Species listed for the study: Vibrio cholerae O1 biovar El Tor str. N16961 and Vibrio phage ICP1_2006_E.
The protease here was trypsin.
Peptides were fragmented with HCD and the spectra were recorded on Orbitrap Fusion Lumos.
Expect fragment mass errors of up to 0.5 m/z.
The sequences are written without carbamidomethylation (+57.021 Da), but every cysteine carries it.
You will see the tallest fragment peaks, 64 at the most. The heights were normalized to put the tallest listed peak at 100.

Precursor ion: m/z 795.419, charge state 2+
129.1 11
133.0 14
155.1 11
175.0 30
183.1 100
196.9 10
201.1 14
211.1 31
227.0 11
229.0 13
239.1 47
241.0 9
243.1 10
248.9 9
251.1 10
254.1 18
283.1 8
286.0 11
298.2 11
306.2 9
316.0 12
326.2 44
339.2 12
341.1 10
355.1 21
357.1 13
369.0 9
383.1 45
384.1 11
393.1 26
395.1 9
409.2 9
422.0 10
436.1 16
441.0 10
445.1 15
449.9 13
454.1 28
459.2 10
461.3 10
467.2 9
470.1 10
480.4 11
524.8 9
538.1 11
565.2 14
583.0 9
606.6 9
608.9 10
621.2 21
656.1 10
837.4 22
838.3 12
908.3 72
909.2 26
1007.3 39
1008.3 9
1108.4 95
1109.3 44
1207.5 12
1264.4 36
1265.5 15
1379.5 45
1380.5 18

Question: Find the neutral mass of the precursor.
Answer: The expression (m/z − 1.00728) × 2 evaluates to 1588.823 Da.

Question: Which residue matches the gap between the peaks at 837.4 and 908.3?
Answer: For a gap of 70.9, the match is alanine (A), with residue mass 71.0.

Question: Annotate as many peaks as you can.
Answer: 175.0 y1, 393.1 y3, 621.2 y5, 837.4 y7, 908.3 y8, 1007.3 y9, 1108.4 y10, 1207.5 y11, 1264.4 y12, 1379.5 y13, 211.1 b2, 326.2 b3, 383.1 b4, 565.2 b6-H2O, 183.1 a2, 298.2 a3, 355.1 a4, 454.1 a5, 384.1 b4 isotope, 838.3 y7 isotope, 909.2 y8 isotope, 1008.3 y9 isotope, 1109.3 y10 isotope, 1265.5 y12 isotope, 1380.5 y13 isotope

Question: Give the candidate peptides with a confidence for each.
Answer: PLDGVTVASEVEAFR (99%)

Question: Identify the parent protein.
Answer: Putative major head protein (ORF122, F1D1E5, Vibrio phage), residues 85 to 99.